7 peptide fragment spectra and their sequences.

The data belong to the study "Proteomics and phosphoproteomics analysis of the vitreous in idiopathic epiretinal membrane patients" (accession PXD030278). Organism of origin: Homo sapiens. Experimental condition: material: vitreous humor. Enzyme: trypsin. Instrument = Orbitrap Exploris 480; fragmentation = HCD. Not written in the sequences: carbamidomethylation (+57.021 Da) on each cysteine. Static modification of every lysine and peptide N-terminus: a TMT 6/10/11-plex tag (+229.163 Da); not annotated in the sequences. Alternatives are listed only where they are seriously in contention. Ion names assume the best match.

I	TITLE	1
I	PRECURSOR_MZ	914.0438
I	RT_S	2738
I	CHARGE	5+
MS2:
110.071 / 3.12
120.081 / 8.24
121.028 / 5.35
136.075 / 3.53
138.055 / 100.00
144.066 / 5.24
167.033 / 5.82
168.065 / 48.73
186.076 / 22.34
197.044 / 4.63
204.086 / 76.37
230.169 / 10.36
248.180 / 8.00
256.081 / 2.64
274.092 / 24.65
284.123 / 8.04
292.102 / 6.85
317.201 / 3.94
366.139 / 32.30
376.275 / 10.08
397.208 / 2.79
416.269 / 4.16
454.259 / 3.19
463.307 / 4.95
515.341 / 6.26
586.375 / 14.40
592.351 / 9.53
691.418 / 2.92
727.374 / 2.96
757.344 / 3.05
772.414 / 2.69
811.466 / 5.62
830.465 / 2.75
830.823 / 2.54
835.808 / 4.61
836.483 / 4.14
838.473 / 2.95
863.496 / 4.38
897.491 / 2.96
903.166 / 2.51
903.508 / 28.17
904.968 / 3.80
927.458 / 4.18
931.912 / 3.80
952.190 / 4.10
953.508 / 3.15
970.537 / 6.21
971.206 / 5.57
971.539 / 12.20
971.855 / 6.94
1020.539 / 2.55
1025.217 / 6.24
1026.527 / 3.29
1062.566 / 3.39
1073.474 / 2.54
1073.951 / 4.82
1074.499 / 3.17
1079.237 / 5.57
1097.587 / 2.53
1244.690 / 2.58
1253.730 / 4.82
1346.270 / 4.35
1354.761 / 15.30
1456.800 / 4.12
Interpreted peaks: y1 = 376.28 | b1 = 317.20 | b2 = 416.27 | b3 = 515.34 | b4 = 586.38 | b8 = 970.54 | y15-NH3^2 = 903.51 | oxonium HexNAc fragment = 138.06 | oxonium HexNAc fragment = 144.07 | oxonium HexNAc-2H2O = 168.07 | oxonium HexNAc-H2O = 186.08 | oxonium HexNAc = 204.09 | oxonium NeuAc-H2O = 274.09 | oxonium NeuAc = 292.10 | oxonium HexHexNAc = 366.14 | Y1+Fuc^3 = 952.19 | Y2^3 = 971.21 | Y3^3 = 1025.22 | Y4^3 = 1079.24 | Y1^2 = 1354.76 | F immonium = 120.08 | intact tag = 230.17 | Y2^3 iso1 = 971.54
Sequence: SVVAPATDGGLN(HexNAc4Hex5Fuc1NeuAc1)LTSTFLRK selected as M+1 - 0.90

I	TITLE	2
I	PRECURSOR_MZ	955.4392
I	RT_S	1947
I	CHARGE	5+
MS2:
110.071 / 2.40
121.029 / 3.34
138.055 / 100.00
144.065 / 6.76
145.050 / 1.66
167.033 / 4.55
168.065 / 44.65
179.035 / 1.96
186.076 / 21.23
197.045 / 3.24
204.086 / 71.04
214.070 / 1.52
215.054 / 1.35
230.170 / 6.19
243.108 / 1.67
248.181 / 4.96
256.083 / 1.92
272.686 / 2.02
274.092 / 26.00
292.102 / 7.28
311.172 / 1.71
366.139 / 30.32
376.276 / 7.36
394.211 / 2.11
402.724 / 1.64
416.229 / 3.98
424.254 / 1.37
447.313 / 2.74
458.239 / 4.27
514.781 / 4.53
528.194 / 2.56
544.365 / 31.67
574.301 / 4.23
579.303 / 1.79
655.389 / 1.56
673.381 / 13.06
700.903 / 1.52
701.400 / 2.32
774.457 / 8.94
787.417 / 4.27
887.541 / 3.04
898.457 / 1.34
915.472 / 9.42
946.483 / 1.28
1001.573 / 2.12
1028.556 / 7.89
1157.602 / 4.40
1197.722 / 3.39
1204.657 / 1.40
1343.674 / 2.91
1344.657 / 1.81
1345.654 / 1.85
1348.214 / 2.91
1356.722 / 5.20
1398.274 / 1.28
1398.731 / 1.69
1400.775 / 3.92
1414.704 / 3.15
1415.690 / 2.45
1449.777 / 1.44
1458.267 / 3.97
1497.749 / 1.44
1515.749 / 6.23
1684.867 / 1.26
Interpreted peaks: y1 = 376.28 | y2 = 447.31 | y3 = 544.37 | y3^2 = 272.69 | y5 = 774.46 | y6 = 887.54 | y7 = 1001.57 | b2 = 416.23 | b4 = 574.30 | b5 = 673.38 | b6 = 787.42 | b7 = 915.47 | b8 = 1028.56 | b9 = 1157.60 | b11 = 1343.67 | b12 = 1414.70 | b13 = 1515.75 | y4-H2O = 655.39 | b7-NH3 = 898.46 | b13-H2O = 1497.75 | oxonium HexNAc fragment = 138.06 | oxonium HexNAc fragment = 144.07 | oxonium HexNAc-2H2O = 168.07 | oxonium HexNAc-H2O = 186.08 | oxonium HexNAc = 204.09 | oxonium HexHexNAc = 366.14 | oxonium Hex2HexNAc = 528.19 | Y0^2 = 1356.72 | Y1^2 = 1458.27 | int. NQ = 243.11 | int. PVN = 311.17 | int. PVNL = 424.25 | intact tag = 230.17
Sequence: ADGTVNQIEGEATPVNLTEPAK with an N-glycan of about 2061 Da, composition not settled - 0.90

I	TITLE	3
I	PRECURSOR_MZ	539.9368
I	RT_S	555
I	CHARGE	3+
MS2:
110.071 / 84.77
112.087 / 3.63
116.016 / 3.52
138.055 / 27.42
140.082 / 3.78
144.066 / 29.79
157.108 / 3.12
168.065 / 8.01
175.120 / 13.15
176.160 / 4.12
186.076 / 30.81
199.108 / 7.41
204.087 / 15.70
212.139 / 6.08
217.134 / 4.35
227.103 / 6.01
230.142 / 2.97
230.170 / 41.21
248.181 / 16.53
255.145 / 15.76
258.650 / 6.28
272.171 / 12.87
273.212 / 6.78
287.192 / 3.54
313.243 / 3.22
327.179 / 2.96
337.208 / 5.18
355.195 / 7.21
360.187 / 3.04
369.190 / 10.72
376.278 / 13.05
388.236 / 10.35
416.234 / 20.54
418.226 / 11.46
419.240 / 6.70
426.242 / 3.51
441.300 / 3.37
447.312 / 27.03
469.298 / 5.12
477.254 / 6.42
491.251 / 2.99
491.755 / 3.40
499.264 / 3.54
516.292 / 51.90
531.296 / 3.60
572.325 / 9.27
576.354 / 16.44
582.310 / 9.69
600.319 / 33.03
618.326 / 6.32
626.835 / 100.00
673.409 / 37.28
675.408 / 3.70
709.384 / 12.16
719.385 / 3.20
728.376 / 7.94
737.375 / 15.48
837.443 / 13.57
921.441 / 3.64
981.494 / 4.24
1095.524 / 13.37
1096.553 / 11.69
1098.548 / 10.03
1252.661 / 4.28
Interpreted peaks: y1 = 175.12 | y2 = 272.17 | y3 = 419.24 | y4 = 516.29 | y4^2 = 258.65 | y5^2 = 327.18 | y7 = 837.44 | b1 = 287.19 | b2 = 416.23 | b4 = 600.32 | b5 = 737.38 | b5^2 = 369.19 | b7 = 981.49 | b7^2 = 491.25 | y1-H2O = 157.11 | y2-NH3 = 255.15 | y4-NH3 = 499.26 | b4-H2O = 582.31 | b5-H2O^2 = 360.19 | a2 = 388.24 | a4 = 572.33 | a5 = 709.38 | oxonium HexNAc fragment = 138.06 | oxonium HexNAc fragment = 144.07 | oxonium HexNAc-2H2O = 168.07 | oxonium HexNAc-H2O = 186.08 | oxonium HexNAc = 204.09 | Y0^3 = 418.23 | Y0^2 = 626.84 | Y1^2 = 728.38 | Y0 = 1252.66 | int. EP-CO = 199.11 | int. EP = 227.10 | H immonium = 110.07 | R-NH3 immonium = 112.09 | intact tag = 230.17 | b7^2 iso1 = 491.76
Sequence: GEPS(O-HexNAc1Hex1)HPFPR - 0.90

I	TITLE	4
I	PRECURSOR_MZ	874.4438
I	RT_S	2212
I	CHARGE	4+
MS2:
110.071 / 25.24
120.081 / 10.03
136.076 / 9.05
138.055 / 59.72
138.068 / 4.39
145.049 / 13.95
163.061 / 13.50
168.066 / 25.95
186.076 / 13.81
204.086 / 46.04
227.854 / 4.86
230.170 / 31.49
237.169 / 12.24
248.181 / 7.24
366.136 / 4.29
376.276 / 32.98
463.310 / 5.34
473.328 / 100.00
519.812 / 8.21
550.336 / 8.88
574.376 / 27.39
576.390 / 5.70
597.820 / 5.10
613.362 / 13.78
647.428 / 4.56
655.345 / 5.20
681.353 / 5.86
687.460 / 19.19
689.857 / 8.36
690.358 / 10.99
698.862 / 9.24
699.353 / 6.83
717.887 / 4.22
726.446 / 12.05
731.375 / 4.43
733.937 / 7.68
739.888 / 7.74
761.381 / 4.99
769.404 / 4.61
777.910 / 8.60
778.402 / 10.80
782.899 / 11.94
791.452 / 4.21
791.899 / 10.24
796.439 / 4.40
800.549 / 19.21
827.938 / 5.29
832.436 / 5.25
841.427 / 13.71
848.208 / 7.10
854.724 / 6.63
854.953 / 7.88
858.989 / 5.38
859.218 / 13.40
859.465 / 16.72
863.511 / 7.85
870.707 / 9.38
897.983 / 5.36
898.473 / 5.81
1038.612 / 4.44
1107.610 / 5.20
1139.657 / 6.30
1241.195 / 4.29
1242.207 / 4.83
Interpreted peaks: y1 = 376.28 | y2 = 473.33 | y2^2 = 237.17 | y3 = 574.38 | y4 = 687.46 | y5 = 800.55 | b3 = 613.36 | b4 = 726.45 | b5 = 863.51 | b9^2 = 690.36 | b10^2 = 739.89 | b11^2 = 796.44 | b9-H2O^2 = 681.35 | b10-NH3^2 = 731.38 | oxonium HexNAc fragment = 138.06 | oxonium HexNAc-2H2O = 168.07 | oxonium HexNAc-H2O = 186.08 | oxonium HexNAc = 204.09 | oxonium HexHexNAc = 366.14 | Y0^2 = 1139.66 | Y1^2 = 1241.20 | H immonium = 110.07 | F immonium = 120.08 | intact tag = 230.17
Sequence: VFHIHN(HexNAc2Hex5)ESWVLLTPK - 0.90

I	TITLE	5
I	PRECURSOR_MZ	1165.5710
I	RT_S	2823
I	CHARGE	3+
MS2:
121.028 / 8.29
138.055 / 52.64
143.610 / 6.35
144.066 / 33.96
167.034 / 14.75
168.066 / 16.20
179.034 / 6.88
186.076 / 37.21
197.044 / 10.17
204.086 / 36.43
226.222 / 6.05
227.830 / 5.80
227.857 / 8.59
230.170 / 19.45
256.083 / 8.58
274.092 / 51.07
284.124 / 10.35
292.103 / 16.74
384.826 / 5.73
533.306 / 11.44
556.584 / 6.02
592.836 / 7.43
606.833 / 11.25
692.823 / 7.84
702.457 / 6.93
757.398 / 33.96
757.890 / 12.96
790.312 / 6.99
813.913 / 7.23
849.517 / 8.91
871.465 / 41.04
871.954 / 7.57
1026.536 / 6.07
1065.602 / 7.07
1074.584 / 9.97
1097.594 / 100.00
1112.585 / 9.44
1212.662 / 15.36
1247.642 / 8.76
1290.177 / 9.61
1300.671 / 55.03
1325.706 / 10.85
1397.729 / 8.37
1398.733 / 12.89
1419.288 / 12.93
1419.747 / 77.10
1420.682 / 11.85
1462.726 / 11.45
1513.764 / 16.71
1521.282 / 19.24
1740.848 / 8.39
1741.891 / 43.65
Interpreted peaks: y11 = 1097.59 | y13 = 1325.71 | y15^2 = 813.91 | y20^2 = 1247.64 | b2 = 702.46 | b3 = 849.52 | b5 = 1065.60 | b5^2 = 533.31 | b6 = 1212.66 | b6^2 = 606.83 | b7 = 1398.73 | b8 = 1513.76 | b8^2 = 757.40 | b10 = 1741.89 | b18^2 = 1290.18 | oxonium HexNAc fragment = 138.06 | oxonium HexNAc fragment = 144.07 | oxonium HexNAc-2H2O = 168.07 | oxonium HexNAc-H2O = 186.08 | oxonium HexNAc = 204.09 | oxonium NeuAc-H2O = 274.09 | oxonium NeuAc = 292.10 | Y0^2 = 1419.75 | Y1^2 = 1521.28 | intact tag = 230.17
Sequence: DKFSEFWDLDPEVRPTSAVAA with O-linked sugar of composition HexNAc1Hex1NeuAc1 (+656.228 Da) (unlocalised) - 0.90

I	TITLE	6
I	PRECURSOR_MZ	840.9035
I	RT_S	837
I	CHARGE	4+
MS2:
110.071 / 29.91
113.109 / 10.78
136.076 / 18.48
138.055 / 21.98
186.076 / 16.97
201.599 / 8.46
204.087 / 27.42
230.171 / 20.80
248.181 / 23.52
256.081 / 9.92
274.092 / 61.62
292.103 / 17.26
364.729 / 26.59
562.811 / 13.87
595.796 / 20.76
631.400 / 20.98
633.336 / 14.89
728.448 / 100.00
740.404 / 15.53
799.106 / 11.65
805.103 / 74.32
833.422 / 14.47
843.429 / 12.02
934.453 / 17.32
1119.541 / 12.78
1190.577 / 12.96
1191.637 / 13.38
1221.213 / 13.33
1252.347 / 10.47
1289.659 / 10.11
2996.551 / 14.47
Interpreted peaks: y4 = 631.40 | y5 = 728.45 | y5^2 = 364.73 | y9^2 = 562.81 | y13^2 = 740.40 | b4 = 633.34 | b6 = 833.42 | b7 = 934.45 | b9 = 1119.54 | b10 = 1190.58 | b11 = 1289.66 | b15^2 = 843.43 | oxonium HexNAc fragment = 138.06 | oxonium HexNAc-H2O = 186.08 | oxonium HexNAc = 204.09 | oxonium NeuAc-H2O = 274.09 | oxonium NeuAc = 292.10 | Y0^3 = 805.10 | H immonium = 110.07 | intact tag = 230.17
Sequence: SSTQEATGQAVSTAHPPTGK with O-linked sugar of composition HexNAc1Hex1NeuAc2 (+947.323 Da) (unlocalised) - 0.90

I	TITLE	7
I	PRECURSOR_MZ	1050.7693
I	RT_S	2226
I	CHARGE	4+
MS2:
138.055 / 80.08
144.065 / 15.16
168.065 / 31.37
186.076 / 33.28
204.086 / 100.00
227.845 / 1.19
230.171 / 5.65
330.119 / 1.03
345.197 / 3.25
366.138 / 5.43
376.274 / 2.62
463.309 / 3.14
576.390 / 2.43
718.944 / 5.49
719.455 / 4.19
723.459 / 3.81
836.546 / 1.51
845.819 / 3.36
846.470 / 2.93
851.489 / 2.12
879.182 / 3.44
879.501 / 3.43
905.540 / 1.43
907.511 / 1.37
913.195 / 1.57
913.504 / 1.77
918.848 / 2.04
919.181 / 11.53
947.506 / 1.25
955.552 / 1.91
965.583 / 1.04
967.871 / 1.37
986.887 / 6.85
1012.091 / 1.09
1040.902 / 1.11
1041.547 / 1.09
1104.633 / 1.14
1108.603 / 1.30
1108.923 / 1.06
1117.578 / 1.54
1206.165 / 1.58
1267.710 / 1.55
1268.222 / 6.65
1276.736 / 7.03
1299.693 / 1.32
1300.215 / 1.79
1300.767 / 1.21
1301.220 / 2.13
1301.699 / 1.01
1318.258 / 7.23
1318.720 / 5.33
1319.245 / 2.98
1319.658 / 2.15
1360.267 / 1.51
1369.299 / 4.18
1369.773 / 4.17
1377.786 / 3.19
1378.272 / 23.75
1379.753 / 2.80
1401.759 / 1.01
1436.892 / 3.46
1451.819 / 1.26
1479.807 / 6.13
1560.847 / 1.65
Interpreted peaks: y1 = 376.27 | y2 = 463.31 | y3 = 576.39 | y4 = 723.46 | y5 = 836.55 | y6 = 965.58 | y8 = 1436.89 | y8^2 = 718.94 | y13^2 = 955.55 | y14^2 = 1012.09 | y16^2 = 1104.63 | b1 = 345.20 | oxonium HexNAc fragment = 138.06 | oxonium HexNAc fragment = 144.07 | oxonium HexNAc-2H2O = 168.07 | oxonium HexNAc-H2O = 186.08 | oxonium HexNAc = 204.09 | oxonium HexHexNAc = 366.14 | Y0^3 = 851.49 | Y1^3 = 919.18 | Y1+Fuc^3 = 967.87 | Y3^3 = 1040.90 | Y0^2 = 1276.74 | Y1^2 = 1378.27 | Y2^2 = 1479.81 | Y3^2 = 1560.85 | intact tag = 230.17
Sequence: DAN(HexNAc5Hex3Fuc1)LTGLSDNKEIFLSK - 0.90